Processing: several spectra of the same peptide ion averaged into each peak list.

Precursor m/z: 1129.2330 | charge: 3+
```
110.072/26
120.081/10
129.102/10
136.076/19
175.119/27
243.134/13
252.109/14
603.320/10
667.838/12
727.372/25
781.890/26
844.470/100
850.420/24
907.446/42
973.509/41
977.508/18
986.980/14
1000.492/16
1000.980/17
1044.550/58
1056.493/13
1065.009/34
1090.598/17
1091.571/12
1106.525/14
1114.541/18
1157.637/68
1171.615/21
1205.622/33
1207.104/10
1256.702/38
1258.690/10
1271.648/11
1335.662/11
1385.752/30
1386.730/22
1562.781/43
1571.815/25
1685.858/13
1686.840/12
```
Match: LEVNRDHLLDELDHN[Deamidated]WEVLAEPIQTVMR
Match probability: 0.99
Alternative assignments: none found
Monoisotopic mass: 3384.6772 Da
Share of listed intensity explained: 72%
Backbone bonds with an ion: 16 of 27
Organism: Escherichia coli
Residues the ladder does not order: L1-E2, V3-D6, H7-L8, L12-D13, P22-M27
Ions assigned:
```
110.072/26 = imm. H
120.081/10 = ?
129.102/10 = ?
136.076/19 = ?
175.119/27 = y1
243.134/13 = b2
252.109/14 = ?
603.320/10 = b10(2+)
667.838/12 = b11(2+)
727.372/25 = b6
781.890/26 = b13(2+)
844.470/100 = y7
850.420/24 = b14(2+)
907.446/42 = ?
973.509/41 = y8
977.508/18 = b8
986.980/14 = ?
1000.492/16 = ?
1000.980/17 = b16(2+)
1044.550/58 = y9
1056.493/13 = b17-H2O(2+)
1065.009/34 = ?
1090.598/17 = b9
1091.571/12 = ?
1106.525/14 = b18-NH3(2+)
1114.541/18 = ?
1157.637/68 = y10
1171.615/21 = ?
1205.622/33 = b10
1207.104/10 = b20(2+)
1256.702/38 = y11
1258.690/10 = ?
1271.648/11 = ?
1335.662/11 = ?
1385.752/30 = y12
1386.730/22 = ?
1562.781/43 = b13
1571.815/25 = y13
1685.858/13 = ?
1686.840/12 = y14
```

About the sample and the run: The sample analysed here came from Escherichia coli. The data were collected using HCD fragmentation.